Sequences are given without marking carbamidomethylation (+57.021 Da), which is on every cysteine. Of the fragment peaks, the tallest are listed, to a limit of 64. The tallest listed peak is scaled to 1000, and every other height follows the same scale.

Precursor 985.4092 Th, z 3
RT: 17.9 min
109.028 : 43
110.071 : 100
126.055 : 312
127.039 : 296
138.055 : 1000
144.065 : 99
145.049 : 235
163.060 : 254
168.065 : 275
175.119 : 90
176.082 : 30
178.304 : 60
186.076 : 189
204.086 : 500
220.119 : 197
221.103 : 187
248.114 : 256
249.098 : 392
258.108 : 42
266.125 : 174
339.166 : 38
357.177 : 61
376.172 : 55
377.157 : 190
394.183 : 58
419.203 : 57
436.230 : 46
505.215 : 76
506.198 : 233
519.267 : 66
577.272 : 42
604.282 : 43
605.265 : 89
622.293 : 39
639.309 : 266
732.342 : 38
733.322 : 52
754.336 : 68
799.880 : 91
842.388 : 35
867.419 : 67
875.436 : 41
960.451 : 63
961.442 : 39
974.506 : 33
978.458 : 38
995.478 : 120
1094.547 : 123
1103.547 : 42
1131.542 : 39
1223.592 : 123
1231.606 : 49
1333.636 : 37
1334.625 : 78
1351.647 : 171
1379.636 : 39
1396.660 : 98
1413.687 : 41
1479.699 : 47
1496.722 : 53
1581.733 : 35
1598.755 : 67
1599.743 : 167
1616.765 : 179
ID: QHQEVQLDFN[Glycan:HexNAc2Hex7]R (confidence 90%)
Modifications: an N-glycan of composition HexNAc2Hex7 on N10
Calculated monoisotopic mass: 2953.2082 Da
Cleavages seen: 5 of 10
Protein match: Fibrinogen C-terminal domain-containing protein (O3P69_015306, A0AAW0T5P5)
Location: 195-205
Precursor neutral mass: 2953.206 Da
Stretches of unproven order: Q1-H2, E4-V5, Q6-D8, F9-N10
Marked peaks:
ox HexNAc fragment: 138.055
ox HexNAc: 204.086
b2-NH3: 249.098
ox HexNAc-2H2O: 168.065
b2-H2O: 248.114
b4-NH3: 506.198
b3-NH3: 377.157
ox HexNAc-H2O: 186.076
Y1: 1616.765
b2: 266.125
imm(H): 110.071
ox HexNAc fragment: 144.065
y1: 175.119
b5-NH3: 605.265
b4-H2O: 505.215
b8-H2O: 960.451
internal QEV: 357.177
b3: 394.183
y3-NH3: 419.203
b3-H2O: 376.172
b6-NH3: 733.322
y3: 436.230
b5-H2O: 604.282
internal QE: 258.108
Y0: 1413.687
b8-NH3: 961.442
y9-NH3: 1131.542
b5: 622.293
b8: 978.458
internal QEV-H2O: 339.166
b6-H2O: 732.342

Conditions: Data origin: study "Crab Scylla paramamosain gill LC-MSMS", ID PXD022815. Source species: Scylla paramamosain. Cleavage enzyme: trypsin. Note that the data were acquired on Orbitrap Fusion Lumos with HCD fragmentation.